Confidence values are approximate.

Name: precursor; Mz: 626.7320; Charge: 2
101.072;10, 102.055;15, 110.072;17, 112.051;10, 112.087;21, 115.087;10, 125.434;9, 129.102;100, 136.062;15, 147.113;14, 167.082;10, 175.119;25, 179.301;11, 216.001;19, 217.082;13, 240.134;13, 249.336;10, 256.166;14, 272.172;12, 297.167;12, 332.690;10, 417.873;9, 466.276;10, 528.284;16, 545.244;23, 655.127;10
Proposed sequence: unknown

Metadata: The origin of the sample is Homo sapiens. Acquisition was done on Q Exactive HF.